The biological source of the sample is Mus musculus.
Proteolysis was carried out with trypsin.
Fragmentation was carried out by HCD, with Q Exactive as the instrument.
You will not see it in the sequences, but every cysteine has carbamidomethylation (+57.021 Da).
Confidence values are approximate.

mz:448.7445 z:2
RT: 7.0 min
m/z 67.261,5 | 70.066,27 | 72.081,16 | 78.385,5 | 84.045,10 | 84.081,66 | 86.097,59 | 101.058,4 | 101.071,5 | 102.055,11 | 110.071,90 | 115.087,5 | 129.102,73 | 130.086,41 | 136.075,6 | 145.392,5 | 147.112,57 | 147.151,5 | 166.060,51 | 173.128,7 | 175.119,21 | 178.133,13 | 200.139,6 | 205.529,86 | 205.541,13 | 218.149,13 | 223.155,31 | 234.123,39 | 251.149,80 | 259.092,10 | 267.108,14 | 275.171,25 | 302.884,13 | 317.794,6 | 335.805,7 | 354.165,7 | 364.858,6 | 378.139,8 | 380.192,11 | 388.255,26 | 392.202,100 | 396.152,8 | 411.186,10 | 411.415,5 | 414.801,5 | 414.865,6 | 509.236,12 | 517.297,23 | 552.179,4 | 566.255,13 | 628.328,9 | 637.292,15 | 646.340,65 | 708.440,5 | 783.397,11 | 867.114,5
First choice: LHQ[Deamidated]ELGAK - firm
Modifications: deamidation on Q3; Formula: C39H65N11O13; Monoisotopic mass: 895.4763 Da; Precursor mass error: -2.1 ppm; Matched intensity: 67%; Cleavages seen: 7 of 7; Source protein: Glycogen debranching enzyme (Agl, F8VPN4); Stretches of unproven order: none
Peak annotations:
m/z 84.045: imm E-H2O
m/z 84.081: imm K-NH3
m/z 86.097: imm L/I
m/z 102.055: imm E
m/z 110.071: imm H
m/z 129.102: y1-H2O
m/z 130.086: y1-NH3
m/z 147.112: y1
m/z 200.139: y2-H2O
m/z 218.149: y2
m/z 223.155: a2
m/z 251.149: b2
m/z 259.092: int(Q[Deamidated]E)
m/z 267.108: int(HQ[Deamidated])
m/z 275.171: y3
m/z 378.139: int(HQ[Deamidated]E-H2O)
m/z 380.192: b3
m/z 388.255: y4
m/z 392.202: y7 2+
m/z 396.152: int(HQ[Deamidated]E)
m/z 509.236: b4
m/z 517.297: y5
m/z 628.328: y6-H2O
m/z 646.340: y6
m/z 783.397: y7